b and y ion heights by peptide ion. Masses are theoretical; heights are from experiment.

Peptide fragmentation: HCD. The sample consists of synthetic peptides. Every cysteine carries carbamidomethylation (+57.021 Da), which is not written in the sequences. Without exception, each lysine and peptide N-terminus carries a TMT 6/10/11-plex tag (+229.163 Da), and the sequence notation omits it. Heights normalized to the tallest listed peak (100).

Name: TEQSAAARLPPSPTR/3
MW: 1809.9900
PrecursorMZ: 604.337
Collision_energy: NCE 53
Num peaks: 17
175.119 100 y(1)
276.167 2 y(2)
279.156 3 y(5)++
327.682 2 y(6)++
331.218 32 b(1)
373.219 22 y(3)
460.260 71 b(2)
522.785 41 b(8)++
557.304 33 y(5)
579.327 5 b(9)++
588.319 41 b(3)
654.357 44 y(6)
675.351 48 b(4)
746.388 35 b(5)
767.441 9 y(7)
817.425 23 b(6)
888.462 11 b(7)

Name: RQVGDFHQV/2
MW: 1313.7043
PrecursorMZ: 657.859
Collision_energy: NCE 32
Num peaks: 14
246.145 15 y(2)
383.204 15 y(3)
386.271 5 b(1)
393.227 32 b(5)++
466.761 11 b(6)++
514.330 2 b(2)
530.272 21 y(4)
535.291 87 b(7)++
599.320 100 b(8)++
613.398 2 b(3)
670.420 2 b(4)
785.447 69 b(5)
932.515 17 b(6)
1069.574 21 b(7)

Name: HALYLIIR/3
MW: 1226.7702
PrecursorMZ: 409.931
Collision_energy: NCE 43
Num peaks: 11
175.119 40 y(1)
184.118 18 b(1)++
219.637 4 b(2)++
288.203 16 y(2)
367.229 100 b(1)
401.287 24 y(3)
438.266 73 b(2)
514.371 20 y(4)
551.350 18 b(3)
677.434 10 y(5)
714.414 2 b(4)